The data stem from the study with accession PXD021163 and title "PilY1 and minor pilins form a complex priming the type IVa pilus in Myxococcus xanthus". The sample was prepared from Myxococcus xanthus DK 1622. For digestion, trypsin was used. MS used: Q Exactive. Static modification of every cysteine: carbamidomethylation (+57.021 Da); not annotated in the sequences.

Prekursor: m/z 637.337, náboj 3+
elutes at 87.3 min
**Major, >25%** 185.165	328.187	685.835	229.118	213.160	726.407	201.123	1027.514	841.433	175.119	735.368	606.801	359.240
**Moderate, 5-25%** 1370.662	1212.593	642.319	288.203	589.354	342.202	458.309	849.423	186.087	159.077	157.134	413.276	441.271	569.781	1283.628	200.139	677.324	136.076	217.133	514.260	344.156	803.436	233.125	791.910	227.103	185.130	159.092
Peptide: VLDLVSAGQWDHMVALR
Assignment confidence: 99%
Competing matches: none in contention
Modified residues: none; Formula: C85H136N24O24S; Calculated monoisotopic mass: 1908.9880 Da; Intensity explained: 95%; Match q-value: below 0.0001; Stretches of unproven order: V1-L2, G8-Q9
Fragment matches: 157.134 int(AL-CO), 159.077 int(SA), 159.092 W immonium, 175.119 y1, 185.130 int(AL), 185.165 a2, 186.087 int(GQ), 201.123 int(LD-CO), 213.160 b2, 229.118 int(LD), 288.203 y2, 328.187 b3, 342.202 int(LDL), 344.156 int(SAGQ), 359.240 y3, 413.276 a4, 441.271 b4, 458.309 y4, 514.260 y8²⁺, 569.781 y9-NH3²⁺, 589.354 y5, 606.801 y10²⁺, 642.319 y11²⁺, 677.324 y12-NH3²⁺, 685.835 y12²⁺, 726.407 y6, 735.368 y13²⁺, 791.910 y14²⁺, 841.433 y7, 849.423 y15²⁺, 1027.514 y8, 1212.593 y10, 1283.628 y11, 1370.662 y12